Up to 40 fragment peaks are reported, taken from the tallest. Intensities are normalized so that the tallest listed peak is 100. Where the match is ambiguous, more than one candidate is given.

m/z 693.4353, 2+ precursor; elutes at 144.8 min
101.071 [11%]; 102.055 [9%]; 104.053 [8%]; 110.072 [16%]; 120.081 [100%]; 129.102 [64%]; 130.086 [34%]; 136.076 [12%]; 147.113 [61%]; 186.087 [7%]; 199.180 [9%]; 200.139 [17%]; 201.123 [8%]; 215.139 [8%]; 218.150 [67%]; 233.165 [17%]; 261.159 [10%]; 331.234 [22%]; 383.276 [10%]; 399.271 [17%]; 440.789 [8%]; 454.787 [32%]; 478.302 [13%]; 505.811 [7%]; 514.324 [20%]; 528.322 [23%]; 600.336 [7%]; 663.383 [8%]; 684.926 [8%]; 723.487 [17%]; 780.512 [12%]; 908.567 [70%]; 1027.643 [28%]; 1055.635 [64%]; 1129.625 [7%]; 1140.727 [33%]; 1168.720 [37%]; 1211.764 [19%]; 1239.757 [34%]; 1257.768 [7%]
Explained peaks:
147.11,y_1 +K
218.15,y_2 +A
331.23,y_3 +L
478.30,y_4 +F
663.38,y_6 +GQ
383.28,b_3 +LLR
723.49,b_7
780.51,b_8 +G
908.57,b_9 +Q
454.79,b_9++
1055.64,b_10 +F
528.32,b_10++
1168.72,b_11 +L
1239.76,b_12 +A
129.10,y_1-H2O
130.09,y_1-NH3
200.14,y_2-H2O
201.12,y_2-NH3
199.18,a_2
1027.64,a_10
1140.73,a_11
1211.76,a_12
684.93,parent-NH3++
186.09,internal GQ
233.17,internal FL-CO
261.16,internal FL
101.07,imm Q
120.08,imm F
Putative peptide: LLRLGGIGQFLAK, probability 0.99
PTMs: none
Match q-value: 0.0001
Species: Homo sapiens
Residues whose order the peaks leave open: L1-R3, L4-I7

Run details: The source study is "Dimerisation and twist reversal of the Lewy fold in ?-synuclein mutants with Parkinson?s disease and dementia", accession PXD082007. Species sampled: Homo sapiens. Experimental condition: material: brain; extract: sarkosyl-insoluble fraction; method: label-free LC-MS/MS, Q Exactive Plus. Protease: trypsin. Fragmented by HCD.